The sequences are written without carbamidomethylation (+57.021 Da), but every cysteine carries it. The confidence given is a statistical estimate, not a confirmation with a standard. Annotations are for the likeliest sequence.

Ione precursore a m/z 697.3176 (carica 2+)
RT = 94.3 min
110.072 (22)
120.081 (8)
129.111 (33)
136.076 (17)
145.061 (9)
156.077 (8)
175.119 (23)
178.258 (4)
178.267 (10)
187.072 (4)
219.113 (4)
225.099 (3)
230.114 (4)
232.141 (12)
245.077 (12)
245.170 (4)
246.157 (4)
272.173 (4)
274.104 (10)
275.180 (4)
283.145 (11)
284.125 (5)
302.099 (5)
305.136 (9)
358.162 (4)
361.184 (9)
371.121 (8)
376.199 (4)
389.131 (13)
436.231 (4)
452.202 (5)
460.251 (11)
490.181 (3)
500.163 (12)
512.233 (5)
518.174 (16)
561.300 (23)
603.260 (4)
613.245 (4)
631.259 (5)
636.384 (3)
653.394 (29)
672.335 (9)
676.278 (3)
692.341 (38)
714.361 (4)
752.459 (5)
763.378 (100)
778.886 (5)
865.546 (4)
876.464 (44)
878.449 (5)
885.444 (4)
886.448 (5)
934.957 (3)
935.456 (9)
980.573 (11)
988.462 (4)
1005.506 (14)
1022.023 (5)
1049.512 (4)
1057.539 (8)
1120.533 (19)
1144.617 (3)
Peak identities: b2 = 145.061, y1 = 175.119, GE internal = 187.072, y2 = 232.141, ED internal = 245.077, b3 = 274.104, GED internal = 302.099, DEI internal = 358.162, y3 = 361.184, b4-H2O = 371.121, b4 = 389.131, y4 = 460.251, a5 = 490.181, b5-H2O = 500.163, b5 = 518.174, y5 = 561.300, a6 = 603.260, b6-H2O = 613.245, b6 = 631.259, y6 = 692.341, y7 = 763.378, y8 = 876.464, y9 = 1005.506, y10 = 1120.533
Interpretation: SGEDEIAMTVEGR
Confidence in the match: confident
Error: +1.1 ppm
Explained intensity: 58%
Source protein: Hypothetical conserved protein (RHE_CH03016, Q2K5V3)
Residues: 32-44
Species: Rhizobium etli
Precursor neutral mass: 1392.621 Da
Residues the ladder does not order: S1-G2

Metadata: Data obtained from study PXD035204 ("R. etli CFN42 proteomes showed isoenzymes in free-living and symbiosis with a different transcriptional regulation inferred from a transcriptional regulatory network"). Species: Rhizobium etli CFN 42. Experimental condition: strain: CFN42; material: free-living cells; setting: free-living culture; time: 6 h growth; medium: minimal medium with ammonium chloride and succinate. Cleaved with trypsin. MS2 spectra: HCD, acquired on LTQ.